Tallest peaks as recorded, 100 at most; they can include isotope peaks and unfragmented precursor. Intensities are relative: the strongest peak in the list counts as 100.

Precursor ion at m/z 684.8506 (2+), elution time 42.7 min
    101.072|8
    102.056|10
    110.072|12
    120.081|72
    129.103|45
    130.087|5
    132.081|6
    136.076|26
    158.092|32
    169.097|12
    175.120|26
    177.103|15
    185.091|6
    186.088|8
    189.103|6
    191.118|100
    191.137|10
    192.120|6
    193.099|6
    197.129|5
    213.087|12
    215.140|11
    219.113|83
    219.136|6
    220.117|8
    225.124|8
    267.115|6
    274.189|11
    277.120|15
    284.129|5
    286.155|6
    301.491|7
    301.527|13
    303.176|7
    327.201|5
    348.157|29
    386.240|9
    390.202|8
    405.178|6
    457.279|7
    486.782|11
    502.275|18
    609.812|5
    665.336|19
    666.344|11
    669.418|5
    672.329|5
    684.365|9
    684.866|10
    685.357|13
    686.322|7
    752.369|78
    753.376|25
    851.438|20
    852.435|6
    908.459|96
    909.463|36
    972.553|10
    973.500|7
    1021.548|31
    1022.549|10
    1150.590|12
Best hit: AFELGVSYAQQR
Probability correct: 99%
Elemental formula: C61H93N17O19
Error: +2.4 ppm
Matched intensity: 71%
Bond coverage: 9 of 11
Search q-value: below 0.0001
Species: Streptomyces peucetius
Neutral mass: 1367.687 Da
Residues whose order the peaks leave open: A1-F2, A9-Q10
Annotated peaks:
101.072,Imm-Q
102.056,Imm-E
120.081,Imm-F
136.076,Imm-Y
158.092,y1-NH3
175.120,y1
191.118,a2
192.120,a2 isotope
219.113,b2
220.117,b2 isotope
277.120,int. FE
286.155,y2-NH3
303.176,y2
348.157,b3
390.202,int. FEL
502.275,y4
665.336,y5
666.344,y5 isotope
752.369,y6
753.376,y6 isotope
851.438,y7
852.435,y7 isotope
908.459,y8
909.463,y8 isotope
1021.548,y9
1022.549,y9 isotope
1150.590,y10

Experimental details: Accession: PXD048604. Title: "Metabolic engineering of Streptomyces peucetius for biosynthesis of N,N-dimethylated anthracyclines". The specimen is from Streptomyces peucetius subsp. caesius. Protein cleavage by trypsin. Fragmentation: HCD; instrument: Q Exactive HF.